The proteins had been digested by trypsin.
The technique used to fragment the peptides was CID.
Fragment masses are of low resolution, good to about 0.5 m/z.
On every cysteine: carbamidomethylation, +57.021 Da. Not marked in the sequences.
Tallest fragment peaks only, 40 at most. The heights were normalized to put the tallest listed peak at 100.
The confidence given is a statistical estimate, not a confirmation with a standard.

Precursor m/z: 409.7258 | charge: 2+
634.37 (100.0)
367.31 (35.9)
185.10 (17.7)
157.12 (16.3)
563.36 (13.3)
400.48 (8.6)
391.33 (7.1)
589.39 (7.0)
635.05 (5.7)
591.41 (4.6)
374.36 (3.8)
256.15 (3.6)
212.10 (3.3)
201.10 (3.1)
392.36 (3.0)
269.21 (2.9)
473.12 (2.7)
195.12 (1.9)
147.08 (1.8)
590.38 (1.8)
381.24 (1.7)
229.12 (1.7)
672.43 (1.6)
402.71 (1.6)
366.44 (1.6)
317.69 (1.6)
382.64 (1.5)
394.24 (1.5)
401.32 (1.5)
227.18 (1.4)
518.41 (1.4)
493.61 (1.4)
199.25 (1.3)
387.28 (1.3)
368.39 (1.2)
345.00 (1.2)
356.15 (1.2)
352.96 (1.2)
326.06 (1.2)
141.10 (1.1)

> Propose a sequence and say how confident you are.
ALAGDLMK (firm)

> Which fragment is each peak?
391.33 is y3; 563.36 is y5; 634.37 is y6; 185.10 is b2; 256.15 is b3; 157.12 is a2

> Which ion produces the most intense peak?
m/z 634.37 is due to y6, that is, the last 6 residues (AGDLMK), charge 1+.

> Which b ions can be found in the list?
b2 and b3.

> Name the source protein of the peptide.
Fumarate hydratase class II (fumC, P64172), residues 281 to 288.

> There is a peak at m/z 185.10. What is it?
m/z 185.10 is due to b2, that is, the first 2 residues (AL), charge 1+.